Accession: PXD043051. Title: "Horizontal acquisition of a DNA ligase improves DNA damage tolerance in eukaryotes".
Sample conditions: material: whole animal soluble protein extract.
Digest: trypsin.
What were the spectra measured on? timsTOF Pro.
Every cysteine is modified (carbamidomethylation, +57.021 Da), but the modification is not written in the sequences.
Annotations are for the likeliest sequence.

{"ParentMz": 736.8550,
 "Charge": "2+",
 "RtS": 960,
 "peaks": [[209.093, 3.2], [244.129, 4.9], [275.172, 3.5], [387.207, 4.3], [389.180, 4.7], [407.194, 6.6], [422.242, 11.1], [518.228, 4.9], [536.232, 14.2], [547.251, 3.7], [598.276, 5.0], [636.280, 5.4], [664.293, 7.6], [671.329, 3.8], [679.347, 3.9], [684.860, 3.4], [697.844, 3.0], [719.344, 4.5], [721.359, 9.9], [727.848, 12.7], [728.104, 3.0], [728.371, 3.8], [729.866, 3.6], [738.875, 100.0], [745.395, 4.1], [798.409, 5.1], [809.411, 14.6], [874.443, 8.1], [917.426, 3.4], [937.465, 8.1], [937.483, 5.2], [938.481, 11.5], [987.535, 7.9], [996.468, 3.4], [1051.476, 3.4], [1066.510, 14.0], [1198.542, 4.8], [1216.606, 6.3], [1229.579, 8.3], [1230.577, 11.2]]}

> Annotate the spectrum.
mz,ion
244.13,b(2)
275.17,y(2)
389.18,b(3)-H2O
407.19,b(3)
422.24,y(3)
518.23,b(4)-H2O
536.23,b(4)
664.29,b(5)
679.35,y(11)++
721.36,y(6)-NH3
727.85,prec-H2O++
809.41,y(7)
937.47,y(8)
1051.48,b(9)
1066.51,y(9)
1198.54,b(10)
1229.58,y(10)
1230.58,y(10) 13C

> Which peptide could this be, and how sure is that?
DKYEQANTTFQK
Confidence in the match: almost certain, 99%

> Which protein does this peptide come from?
MIF4G domain-containing protein (XAT740_LOCUS15661, A0A814K9R6, Adineta ricciae), residues 465 to 476 (other genes whose proteins hold it: 7).